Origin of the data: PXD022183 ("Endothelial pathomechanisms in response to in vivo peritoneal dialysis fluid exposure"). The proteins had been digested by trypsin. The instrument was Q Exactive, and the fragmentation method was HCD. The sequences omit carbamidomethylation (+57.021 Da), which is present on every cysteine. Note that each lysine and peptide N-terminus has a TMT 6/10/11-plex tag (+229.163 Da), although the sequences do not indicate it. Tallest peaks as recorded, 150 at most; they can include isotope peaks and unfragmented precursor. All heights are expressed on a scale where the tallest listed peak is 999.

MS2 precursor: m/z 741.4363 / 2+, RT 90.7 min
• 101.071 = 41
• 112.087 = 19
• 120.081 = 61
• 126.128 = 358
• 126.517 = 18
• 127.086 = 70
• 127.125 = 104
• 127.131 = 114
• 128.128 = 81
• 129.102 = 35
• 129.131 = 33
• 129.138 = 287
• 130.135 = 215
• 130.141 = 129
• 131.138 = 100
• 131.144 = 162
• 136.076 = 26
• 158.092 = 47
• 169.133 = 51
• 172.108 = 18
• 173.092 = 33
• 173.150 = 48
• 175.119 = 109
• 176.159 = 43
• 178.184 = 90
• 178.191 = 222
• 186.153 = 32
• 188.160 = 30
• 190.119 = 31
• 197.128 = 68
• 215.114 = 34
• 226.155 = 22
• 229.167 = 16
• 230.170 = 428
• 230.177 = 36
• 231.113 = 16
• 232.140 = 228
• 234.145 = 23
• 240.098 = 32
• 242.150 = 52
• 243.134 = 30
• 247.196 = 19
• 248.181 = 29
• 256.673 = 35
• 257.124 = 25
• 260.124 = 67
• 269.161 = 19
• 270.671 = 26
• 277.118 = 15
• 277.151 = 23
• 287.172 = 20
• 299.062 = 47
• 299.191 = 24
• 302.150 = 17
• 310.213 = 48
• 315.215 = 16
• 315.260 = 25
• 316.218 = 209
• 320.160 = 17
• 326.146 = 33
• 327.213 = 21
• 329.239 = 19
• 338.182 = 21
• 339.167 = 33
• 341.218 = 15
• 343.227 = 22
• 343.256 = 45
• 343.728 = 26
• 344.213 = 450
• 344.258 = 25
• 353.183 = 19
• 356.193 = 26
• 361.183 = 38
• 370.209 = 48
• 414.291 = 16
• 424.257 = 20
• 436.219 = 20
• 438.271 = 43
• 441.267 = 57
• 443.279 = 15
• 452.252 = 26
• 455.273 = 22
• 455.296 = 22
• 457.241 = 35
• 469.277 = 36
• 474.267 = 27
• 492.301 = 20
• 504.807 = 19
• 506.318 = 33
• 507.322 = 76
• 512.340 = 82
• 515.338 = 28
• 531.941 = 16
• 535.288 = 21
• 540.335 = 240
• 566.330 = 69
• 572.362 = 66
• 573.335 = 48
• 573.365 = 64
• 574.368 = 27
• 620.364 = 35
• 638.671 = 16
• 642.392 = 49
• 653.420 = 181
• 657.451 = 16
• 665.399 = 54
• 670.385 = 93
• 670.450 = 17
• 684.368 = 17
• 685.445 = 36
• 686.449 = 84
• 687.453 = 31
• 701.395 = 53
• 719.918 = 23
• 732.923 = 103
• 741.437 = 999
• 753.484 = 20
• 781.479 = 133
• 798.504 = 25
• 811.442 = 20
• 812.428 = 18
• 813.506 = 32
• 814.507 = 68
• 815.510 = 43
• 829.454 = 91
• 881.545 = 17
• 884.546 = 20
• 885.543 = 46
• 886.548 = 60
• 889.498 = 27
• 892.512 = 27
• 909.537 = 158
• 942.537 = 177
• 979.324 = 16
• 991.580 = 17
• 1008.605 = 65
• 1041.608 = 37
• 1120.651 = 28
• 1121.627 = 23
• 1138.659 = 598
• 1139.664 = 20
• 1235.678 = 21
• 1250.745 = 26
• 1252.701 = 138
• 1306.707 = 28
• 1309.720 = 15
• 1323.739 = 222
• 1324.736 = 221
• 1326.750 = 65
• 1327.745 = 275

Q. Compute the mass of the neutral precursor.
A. 1480.858 Da; that is (m/z − 1.00728) times 2.

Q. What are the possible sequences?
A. NPVLQQVLEGR
Confidence: 0.99
Lower-ranked matches: none

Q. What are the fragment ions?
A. y1 (175.119), y2 (232.140), y3 (361.183), y4 (474.267), y5 (573.335), y5^2+ (287.172), y6 (701.395), y7 (829.454), y8 (942.537), y9 (1041.608), y10 (1138.659), b1 (344.213), b2 (441.267), b3 (540.335), b4 (653.420), b5 (781.479), b6 (909.537), b7 (1008.605), y1-NH3 (158.092), y2-NH3 (215.114), y4-NH3 (457.241), y6-NH3 (684.368), y7-H2O (811.442), y7-NH3 (812.428), y10-H2O (1120.651), y10-NH3 (1121.627), b6-NH3 (892.512), b7-NH3 (991.580), a1 (316.218), a3 (512.340), a5 (753.484), a6 (881.545), prec-NH3^2+ (732.923), prec^2+ (741.437), internal PV-CO (169.133), internal PV (197.128), internal LQ (242.150), internal LE (243.134), internal QQ (257.124), internal PVL (310.213), internal VLQ (341.218), internal QQV (356.193), internal LQQ (370.209), internal PVLQ (438.271), internal VLQQ (469.277), internal PVLQQ (566.330), internal PVLQQV (665.399), Imm-Q (101.071), Imm-R-NH3 (112.087), cleaved tag (230.170), reporter (126.128), reporter (127.125), reporter (127.131), reporter (128.128), reporter (129.131), reporter (129.138), reporter (130.135), reporter (130.141), reporter (131.138), reporter (131.144), y10 isotope (1139.664)

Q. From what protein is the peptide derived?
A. Gasdermin-E (GSDME, O60443), residues 141 to 151.